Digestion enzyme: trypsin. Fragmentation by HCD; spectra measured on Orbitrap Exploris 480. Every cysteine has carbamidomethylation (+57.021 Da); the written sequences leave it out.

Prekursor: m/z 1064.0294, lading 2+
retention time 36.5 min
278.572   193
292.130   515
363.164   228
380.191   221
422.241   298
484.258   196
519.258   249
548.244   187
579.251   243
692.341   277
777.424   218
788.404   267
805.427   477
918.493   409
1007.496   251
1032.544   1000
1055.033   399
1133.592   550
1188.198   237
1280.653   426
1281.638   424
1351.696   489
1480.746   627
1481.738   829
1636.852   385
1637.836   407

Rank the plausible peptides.
YQAQGVEAFTPAEALEAFGK
ID confidence: 0.90

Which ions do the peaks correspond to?
y4: 422.241
y10: 1032.544
y11: 1133.592
y12: 1280.653
y13: 1351.696
y14: 1480.746
y16: 1636.852
b2: 292.130
b3: 363.164
b5: 548.244
p-H2O++: 1055.033
y14 isotope: 1481.738

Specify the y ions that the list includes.
y4, y10, y11, y12, y13, y14 and y16.

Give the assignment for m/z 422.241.
That's y4 at m/z 422.241, in other words the last 4 residues (AFGK), charge 1+.

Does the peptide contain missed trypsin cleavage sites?
Zero.

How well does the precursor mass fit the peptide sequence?
The calculated m/z is 1064.0233, so the error is +5.7 ppm.